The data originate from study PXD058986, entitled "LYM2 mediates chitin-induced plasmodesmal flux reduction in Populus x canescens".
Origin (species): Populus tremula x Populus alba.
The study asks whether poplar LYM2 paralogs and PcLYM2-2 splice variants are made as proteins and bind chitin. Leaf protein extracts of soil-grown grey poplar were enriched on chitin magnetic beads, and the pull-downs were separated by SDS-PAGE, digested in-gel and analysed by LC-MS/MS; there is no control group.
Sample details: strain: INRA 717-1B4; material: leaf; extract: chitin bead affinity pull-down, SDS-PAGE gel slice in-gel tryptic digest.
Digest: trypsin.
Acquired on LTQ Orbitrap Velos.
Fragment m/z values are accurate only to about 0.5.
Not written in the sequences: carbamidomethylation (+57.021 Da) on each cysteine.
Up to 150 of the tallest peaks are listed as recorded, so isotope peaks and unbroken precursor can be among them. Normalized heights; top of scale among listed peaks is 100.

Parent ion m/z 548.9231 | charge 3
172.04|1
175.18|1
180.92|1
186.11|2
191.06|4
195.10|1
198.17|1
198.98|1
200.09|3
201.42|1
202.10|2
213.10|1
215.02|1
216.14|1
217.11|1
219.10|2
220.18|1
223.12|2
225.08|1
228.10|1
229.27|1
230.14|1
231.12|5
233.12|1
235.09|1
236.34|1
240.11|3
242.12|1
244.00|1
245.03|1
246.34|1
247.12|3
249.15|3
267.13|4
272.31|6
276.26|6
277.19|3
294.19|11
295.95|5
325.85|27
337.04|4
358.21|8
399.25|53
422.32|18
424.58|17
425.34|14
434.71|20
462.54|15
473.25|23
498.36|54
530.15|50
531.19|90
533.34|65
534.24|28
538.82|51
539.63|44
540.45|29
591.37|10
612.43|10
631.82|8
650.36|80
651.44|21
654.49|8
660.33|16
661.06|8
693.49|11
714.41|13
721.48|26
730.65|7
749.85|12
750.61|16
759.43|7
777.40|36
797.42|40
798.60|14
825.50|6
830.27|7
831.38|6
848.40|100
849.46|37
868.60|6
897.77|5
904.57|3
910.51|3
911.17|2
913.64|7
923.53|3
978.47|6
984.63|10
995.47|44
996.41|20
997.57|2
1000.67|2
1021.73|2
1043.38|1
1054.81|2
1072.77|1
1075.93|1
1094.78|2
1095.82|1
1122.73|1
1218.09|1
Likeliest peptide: NPGEYSEAFVEQFK
Confidence in the match: 99%
PTMs: none; Calculated monoisotopic mass: 1643.7468 Da; Mass error: +0.4 ppm; Explained intensity: 57%; Measured neutral mass: 1643.747 Da
Fragment matches: y2 = 294.19, y5++ = 325.85, y6++ = 399.25, y3 = 422.32, b8++ = 424.58, y7++ = 434.71, b9++ = 498.36, y4-H2O or a5 = 533.34, b10-H2O++ = 538.82, b11++ = 612.43, y5 = 650.36, y5 isotope = 651.44, b13++ = 749.85, b7-H2O = 759.43, b7 = 777.40, y6 = 797.42, y6 isotope = 798.60, b8 = 848.40, b8 isotope = 849.46, y7 = 868.60, b9-NH3 = 978.47, b9 = 995.47, b9 isotope = 996.41